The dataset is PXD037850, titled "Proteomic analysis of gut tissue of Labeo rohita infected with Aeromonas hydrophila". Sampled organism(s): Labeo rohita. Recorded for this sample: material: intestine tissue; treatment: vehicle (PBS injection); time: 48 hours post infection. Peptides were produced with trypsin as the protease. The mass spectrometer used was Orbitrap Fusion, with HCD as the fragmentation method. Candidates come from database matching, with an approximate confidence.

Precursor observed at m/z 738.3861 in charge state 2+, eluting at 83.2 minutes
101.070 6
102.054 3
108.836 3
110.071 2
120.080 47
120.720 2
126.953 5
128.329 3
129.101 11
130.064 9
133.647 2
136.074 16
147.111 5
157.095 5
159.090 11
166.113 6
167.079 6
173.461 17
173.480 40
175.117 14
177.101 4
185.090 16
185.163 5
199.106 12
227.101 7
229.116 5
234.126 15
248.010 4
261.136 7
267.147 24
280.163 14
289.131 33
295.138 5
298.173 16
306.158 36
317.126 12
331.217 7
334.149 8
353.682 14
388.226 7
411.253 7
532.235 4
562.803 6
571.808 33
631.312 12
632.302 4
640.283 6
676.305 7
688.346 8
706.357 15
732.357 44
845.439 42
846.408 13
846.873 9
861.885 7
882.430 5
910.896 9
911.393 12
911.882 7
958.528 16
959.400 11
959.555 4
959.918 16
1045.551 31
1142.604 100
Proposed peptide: WFPSLLTQDNVR [0.99]
Molecular formula: C68H102N18O19; Calculated monoisotopic mass: 1474.7569 Da; Explained intensity: 54%; Backbone bonds with an ion: 8 of 11; Order taken from the database: W1-F2, Q8-D9, N10-V11
Marked peaks: imm. Q 101.07, imm. F 120.08, PS-CO internal 157.10, imm. W 159.09, PS-H2O internal 167.08, y_1 175.12, PS internal 185.09, PSL-H2O internal 280.16, PSL internal 298.17, a_2 306.16, b_2 334.15, y_3 388.23, PSLL internal 411.25, y_10-H2O++ 562.80, y_10++ 571.81, b_5 631.31, y_6 732.36, b_7 845.44, y_8 958.53, y_9 1045.55, y_10 1142.60